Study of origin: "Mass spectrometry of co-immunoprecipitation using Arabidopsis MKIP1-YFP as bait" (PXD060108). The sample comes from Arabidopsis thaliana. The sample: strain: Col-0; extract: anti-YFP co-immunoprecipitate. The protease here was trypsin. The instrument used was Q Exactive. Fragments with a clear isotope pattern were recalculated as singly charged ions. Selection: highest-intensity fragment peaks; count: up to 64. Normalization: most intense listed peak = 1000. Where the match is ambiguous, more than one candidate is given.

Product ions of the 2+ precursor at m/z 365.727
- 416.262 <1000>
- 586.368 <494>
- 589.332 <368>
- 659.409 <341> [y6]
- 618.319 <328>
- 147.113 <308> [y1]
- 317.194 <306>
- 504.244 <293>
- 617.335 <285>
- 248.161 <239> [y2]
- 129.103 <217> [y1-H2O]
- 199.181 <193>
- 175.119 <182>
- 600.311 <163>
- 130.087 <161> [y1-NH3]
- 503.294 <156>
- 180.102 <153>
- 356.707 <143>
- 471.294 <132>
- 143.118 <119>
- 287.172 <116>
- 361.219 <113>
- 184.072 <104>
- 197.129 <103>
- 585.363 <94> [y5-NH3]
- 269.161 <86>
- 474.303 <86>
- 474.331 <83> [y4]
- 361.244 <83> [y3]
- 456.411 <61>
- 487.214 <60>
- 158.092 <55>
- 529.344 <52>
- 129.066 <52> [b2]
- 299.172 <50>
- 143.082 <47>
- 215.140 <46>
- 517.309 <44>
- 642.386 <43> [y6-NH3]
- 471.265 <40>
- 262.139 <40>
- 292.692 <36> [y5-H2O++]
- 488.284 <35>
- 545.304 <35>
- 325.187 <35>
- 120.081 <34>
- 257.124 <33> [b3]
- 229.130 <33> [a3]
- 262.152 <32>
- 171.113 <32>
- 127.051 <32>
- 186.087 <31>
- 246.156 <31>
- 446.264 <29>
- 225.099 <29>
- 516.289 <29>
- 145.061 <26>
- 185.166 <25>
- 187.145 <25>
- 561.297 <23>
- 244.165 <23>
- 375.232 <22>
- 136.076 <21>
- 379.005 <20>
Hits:
  AGQLLTK (99%)
Mods: none
Chemical formula: C32H59N9O10
Calculated monoisotopic mass: 729.4385 Da
Intensity explained: 22%
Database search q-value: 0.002
Order not fixed by the main ion series: none